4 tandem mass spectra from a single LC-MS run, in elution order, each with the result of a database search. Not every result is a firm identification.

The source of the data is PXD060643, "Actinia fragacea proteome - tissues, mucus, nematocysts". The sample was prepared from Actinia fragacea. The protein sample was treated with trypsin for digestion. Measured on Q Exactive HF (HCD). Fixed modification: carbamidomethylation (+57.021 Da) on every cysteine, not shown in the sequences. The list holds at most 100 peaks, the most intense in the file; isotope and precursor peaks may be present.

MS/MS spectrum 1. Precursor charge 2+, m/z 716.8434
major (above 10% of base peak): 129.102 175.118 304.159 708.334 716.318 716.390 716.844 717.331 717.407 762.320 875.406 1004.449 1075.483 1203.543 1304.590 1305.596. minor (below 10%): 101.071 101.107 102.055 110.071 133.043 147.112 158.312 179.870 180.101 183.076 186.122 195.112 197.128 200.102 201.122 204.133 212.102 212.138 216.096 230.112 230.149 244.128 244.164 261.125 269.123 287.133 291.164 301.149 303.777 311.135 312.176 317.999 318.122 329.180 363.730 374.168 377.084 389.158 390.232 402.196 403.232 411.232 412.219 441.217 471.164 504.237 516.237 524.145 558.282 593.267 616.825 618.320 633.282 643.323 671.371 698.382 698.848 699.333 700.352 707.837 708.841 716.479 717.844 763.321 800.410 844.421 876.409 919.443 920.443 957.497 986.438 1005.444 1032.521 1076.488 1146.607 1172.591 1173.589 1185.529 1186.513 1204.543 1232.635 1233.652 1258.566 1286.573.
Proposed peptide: unassigned

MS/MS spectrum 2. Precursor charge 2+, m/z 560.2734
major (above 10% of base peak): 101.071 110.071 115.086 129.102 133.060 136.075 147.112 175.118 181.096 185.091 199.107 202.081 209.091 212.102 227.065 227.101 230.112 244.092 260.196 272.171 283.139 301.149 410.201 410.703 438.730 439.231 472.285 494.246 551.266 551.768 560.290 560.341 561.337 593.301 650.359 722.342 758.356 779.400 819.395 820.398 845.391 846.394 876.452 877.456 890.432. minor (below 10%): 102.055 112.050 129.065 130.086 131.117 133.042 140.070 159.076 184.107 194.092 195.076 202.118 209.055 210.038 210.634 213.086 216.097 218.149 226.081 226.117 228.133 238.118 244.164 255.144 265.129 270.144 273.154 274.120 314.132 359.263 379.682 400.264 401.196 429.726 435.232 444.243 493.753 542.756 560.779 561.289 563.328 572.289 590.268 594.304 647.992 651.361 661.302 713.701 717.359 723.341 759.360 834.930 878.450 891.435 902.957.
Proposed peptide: DQPESYKPR
Probability: 0.99
Peak annotations:
imm Q: 101.071
imm E: 102.055
imm Y: 136.075
y1: 175.118
a2: 216.097
b2-H2O: 226.081
b2-NH3: 227.065
b2: 244.092
y2-NH3: 255.144
y2: 272.171
internal PES: 314.132
y3: 400.264
y7-H2O++: 429.726
y7++: 438.730
y7++ isotope: 439.231
y8-H2O++: 493.753
y8-NH3++: 494.246
parent-H2O++: 551.266
parent-H2O++ isotope: 551.768
y4: 563.328
y5: 650.359
y5 isotope: 651.361
y6: 779.400
y7: 876.452
y7 isotope: 877.456

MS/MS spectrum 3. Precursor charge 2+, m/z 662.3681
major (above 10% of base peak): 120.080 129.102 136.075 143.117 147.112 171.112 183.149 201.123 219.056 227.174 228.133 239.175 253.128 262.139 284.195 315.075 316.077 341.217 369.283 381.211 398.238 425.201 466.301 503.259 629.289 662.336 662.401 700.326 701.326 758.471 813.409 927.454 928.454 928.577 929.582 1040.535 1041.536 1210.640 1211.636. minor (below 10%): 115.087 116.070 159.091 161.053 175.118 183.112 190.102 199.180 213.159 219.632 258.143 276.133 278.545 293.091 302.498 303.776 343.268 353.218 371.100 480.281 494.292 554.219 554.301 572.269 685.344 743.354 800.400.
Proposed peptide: IGILNIAGFYDK
Probability: 0.99
Peak annotations:
imm F: 120.080
y1-H2O: 129.102
imm Y: 136.075
a2: 143.117
y1: 147.112
b2: 171.112
internal IL-CO: 199.180
internal IL: 227.174
internal LN: 228.133
y2: 262.139
internal AGF: 276.133
b3: 284.195
internal ILN: 341.217
internal GILN: 398.238
y3: 425.201
b5-NH3: 494.292
y4: 572.269
y5: 629.289
y6: 700.326
y6 isotope: 701.326
y7: 813.409
y8: 927.454
y8 isotope: 928.454
y9: 1040.535
y9 isotope: 1041.536
y11: 1210.640
y11 isotope: 1211.636

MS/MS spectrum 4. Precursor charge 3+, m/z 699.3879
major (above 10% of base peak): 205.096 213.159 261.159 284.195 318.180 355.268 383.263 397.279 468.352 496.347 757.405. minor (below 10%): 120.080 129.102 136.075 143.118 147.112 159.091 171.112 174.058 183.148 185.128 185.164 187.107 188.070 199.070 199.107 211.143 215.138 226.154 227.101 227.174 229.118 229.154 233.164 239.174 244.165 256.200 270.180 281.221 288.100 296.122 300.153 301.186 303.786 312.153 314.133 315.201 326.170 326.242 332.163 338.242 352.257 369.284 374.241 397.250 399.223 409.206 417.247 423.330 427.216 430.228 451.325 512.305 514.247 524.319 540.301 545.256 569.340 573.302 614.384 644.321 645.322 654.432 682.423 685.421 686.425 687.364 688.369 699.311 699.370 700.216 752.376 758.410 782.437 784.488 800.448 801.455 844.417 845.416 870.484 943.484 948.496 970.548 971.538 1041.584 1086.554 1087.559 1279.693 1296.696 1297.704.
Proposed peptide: FILPESLPLDTLLVDDAPK
Probability: 0.90
Peak annotations:
imm F: 120.080
y1-H2O: 129.102
y1: 147.112
y2-H2O: 226.154
a2: 233.164
y2: 244.165
b2: 261.159
y3: 315.201
b3: 374.241
y4: 430.228
y5: 545.256
y6: 644.321
y6 isotope: 645.322
b6: 687.364
b6 isotope: 688.369
y7: 757.405
y7 isotope: 758.410
b7-H2O: 782.437
b7: 800.448
b7 isotope: 801.455
y8: 870.484
y9: 971.538
y10: 1086.554
y10 isotope: 1087.559
y12: 1296.696
y12 isotope: 1297.704